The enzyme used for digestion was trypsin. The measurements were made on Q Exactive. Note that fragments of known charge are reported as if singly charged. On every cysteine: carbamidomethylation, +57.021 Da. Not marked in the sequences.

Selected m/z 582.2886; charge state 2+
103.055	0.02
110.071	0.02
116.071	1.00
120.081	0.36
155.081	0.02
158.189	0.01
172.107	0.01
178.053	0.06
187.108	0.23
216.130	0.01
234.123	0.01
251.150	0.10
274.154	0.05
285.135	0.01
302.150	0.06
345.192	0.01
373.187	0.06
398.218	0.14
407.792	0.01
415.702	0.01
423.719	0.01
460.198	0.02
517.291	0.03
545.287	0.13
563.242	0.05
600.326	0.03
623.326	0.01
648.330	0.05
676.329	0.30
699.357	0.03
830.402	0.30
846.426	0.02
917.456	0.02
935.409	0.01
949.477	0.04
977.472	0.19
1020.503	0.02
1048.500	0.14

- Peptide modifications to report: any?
  No, nothing to report.

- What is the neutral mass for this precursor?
  1162.563 Da, from (m/z − 1.00728) × 2.

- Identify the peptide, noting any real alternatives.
  LHFFMPGFAP
Estimated confidence: 0.99
Alternatives: -

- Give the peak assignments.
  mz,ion
110.07,Imm-H
116.07,y1
120.08,Imm-F
155.08,int(PG)
187.11,y2
251.15,b2
285.14,int(HF)
302.15,int(PGF)
373.19,y4-H2O
398.22,b3
415.70,b7²⁺
517.29,a4
545.29,b4
563.24,int(HFFM)
648.33,a5
676.33,b5
830.40,b7
949.48,a8
977.47,b8
1048.50,b9

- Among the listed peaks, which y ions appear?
  y1 and y2.